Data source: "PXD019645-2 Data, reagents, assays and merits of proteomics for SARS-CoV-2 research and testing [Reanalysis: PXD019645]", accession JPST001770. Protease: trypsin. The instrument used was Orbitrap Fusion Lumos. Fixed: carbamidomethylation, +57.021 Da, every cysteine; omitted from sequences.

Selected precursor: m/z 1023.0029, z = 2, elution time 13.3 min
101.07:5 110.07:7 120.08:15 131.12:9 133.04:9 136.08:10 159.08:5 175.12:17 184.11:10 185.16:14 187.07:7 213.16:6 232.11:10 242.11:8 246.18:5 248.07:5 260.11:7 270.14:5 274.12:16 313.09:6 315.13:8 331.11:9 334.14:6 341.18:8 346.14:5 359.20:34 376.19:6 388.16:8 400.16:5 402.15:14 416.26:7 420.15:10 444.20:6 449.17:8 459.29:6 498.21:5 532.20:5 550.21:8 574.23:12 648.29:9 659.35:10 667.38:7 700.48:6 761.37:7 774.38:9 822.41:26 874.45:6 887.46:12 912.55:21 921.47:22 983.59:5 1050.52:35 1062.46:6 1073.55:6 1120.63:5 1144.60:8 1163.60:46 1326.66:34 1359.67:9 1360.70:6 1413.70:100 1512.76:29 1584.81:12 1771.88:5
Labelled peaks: 175.12 (y1+), 416.26 (y3+), 659.35 (y5+), 822.41 (y6+), 921.47 (y7+), 1050.52 (y8+), 1163.60 (y9+), 1326.66 (y10+), 1413.70 (y11+), 1512.76 (y12+), 1771.88 (y15+), 274.12 (b2+), 444.20 (b4-H2O+), 248.07 (internal-CS), 420.15 (internal-CSTA), 101.07 (Q immonium), 133.04 (C(cam) immonium), 136.08 (Y immonium)
Sequence: ICSTAVSYLEVYNEQIR
Reliability: 99%
Competing matches: none in contention
Modified residues: only the fixed ones; Precursor mass error: -1.1 ppm; Share of listed intensity explained: 50%; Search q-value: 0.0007